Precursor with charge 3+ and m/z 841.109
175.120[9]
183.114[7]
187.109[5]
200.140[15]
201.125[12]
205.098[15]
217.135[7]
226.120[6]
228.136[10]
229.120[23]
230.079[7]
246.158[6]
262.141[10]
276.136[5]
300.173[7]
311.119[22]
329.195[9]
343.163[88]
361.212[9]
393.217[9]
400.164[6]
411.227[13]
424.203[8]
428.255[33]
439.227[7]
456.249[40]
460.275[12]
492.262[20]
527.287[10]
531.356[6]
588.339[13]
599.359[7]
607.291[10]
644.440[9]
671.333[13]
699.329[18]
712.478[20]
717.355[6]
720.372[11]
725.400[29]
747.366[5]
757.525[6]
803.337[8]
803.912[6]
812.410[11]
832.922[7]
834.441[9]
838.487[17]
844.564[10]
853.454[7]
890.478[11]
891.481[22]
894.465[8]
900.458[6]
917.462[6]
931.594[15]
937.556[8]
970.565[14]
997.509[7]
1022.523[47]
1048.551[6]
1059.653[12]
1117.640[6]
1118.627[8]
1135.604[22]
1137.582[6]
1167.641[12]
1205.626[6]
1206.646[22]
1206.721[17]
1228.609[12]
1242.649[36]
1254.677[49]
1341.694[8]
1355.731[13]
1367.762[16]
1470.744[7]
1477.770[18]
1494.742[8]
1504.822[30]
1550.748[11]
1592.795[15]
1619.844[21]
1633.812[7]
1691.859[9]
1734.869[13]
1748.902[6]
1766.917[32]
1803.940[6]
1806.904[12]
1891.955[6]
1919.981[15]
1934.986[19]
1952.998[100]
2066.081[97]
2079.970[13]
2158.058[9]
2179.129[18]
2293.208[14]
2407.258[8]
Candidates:
- LDNIIWFDHLSTEVIHQVVDK (99%)
Monoisotopic mass: 2520.3013 Da
Matched intensity: 50%
Bond coverage: 17 of 20
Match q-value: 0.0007
Observed mass: 2520.305 Da
Order not shown by the fragments: L1-D2, T12-E13, D20-K21
Assignments: {"y16": 1953.00, "y17": 2066.08, "b3": 343.16, "y11": 1254.68, "b17-H2O²⁺": 1022.52, "b4": 456.25, "a4": 428.26, "y15": 1766.92, "y13": 1504.82, "y6": 725.40, "b2": 229.12, "y14": 1619.84, "y16-H2O": 1934.99, "y7": 838.49, "y12": 1367.76, "NI-CO internal": 200.14, "y19": 2293.21, "y5": 588.34, "y10": 1167.64, "y4": 460.28, "a2": 201.13, "NI internal": 228.14, "y2": 262.14, "y3": 361.21, "y8": 937.56, "DN internal": 230.08, "IW internal": 300.17, "y15-H2O": 1748.90, "FDH internal": 400.16}

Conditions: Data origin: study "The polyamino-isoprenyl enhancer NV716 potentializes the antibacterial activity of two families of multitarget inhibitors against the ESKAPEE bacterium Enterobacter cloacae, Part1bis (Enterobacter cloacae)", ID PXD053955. The sample comes from Enterobacter cloacae. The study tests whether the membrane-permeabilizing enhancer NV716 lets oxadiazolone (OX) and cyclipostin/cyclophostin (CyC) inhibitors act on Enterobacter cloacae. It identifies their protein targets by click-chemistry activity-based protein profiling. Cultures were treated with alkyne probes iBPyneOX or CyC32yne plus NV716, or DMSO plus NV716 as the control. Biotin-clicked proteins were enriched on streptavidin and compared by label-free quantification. Sample details: strain: ATCC 23355; material: cell lysate; extract: streptavidin enrichment of click-labelled proteins. Digest: trypsin. These spectra were measured on Q Exactive Plus. Processing: isotope clusters collapsed and converted to charge 1; other peaks left as measured.